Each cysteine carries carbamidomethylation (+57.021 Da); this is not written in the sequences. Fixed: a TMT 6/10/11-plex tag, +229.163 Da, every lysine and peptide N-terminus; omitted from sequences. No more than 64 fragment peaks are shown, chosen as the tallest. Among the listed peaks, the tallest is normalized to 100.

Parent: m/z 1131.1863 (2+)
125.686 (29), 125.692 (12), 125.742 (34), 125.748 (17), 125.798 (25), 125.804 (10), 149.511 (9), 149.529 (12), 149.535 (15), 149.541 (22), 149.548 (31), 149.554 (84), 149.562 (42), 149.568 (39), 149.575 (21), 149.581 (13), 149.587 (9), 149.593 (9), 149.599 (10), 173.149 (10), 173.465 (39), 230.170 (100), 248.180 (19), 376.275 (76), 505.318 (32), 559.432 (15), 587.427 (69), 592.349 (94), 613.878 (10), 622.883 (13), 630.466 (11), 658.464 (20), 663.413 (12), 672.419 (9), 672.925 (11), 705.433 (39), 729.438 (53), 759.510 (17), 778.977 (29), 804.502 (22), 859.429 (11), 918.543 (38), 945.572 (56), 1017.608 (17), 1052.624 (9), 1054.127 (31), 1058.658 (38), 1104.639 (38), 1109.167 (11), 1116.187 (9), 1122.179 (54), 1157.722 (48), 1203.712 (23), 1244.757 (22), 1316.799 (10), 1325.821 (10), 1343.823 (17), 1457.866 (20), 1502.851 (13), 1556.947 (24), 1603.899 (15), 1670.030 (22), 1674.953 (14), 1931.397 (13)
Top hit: KATGEIVSVNVISEK
Conf.: secure
Other contenders: none
Chemical formula: C92[13C]12H180N21[15N]3O30
Mass error: -1.3 ppm
Intensity explained: 65%
Backbone bonds with an ion: 13 of 14
Measured neutral mass: 2260.358 Da
Order taken from the database: G4-E5
Peak annotations: intact tag 230.170; y1 376.275; y2 505.318; a1 559.432; b1 587.427; y3 592.349; b8-H2O++ 613.878; b8++ 622.883; a2 630.466; b2 658.464; b9-H2O++ 663.413; b9++ 672.419; b9++ iso1 672.925; y4 705.433; b10++ 729.438; b3 759.510; b11++ 778.977; y5 804.502; y6 918.543; b5 945.572; y7 1017.608; b6 1058.658; y8 1104.639; parent-H2O++ 1122.179; b7 1157.722; y9 1203.712; b8 1244.757; y10 1316.799; b9-H2O 1325.821; b9 1343.823; b10 1457.866; y12 1502.851; b11 1556.947; y13 1603.899; b12 1670.030; y14 1674.953

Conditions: The sample was taken from Thermochaetoides thermophila. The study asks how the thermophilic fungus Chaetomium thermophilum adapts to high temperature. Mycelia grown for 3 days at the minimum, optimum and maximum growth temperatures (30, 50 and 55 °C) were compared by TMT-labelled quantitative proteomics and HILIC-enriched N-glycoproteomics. Sample details: strain: CGMCC 3.17990; material: mycelium; medium: CCM medium; time: 3 days growth; temperature: 30, 50 and 55 °C mixed in one TMT set; fraction: 10. Proteolytic enzyme: trypsin. Tandem mass spectra were obtained on Q Exactive Plus by means of HCD fragmentation.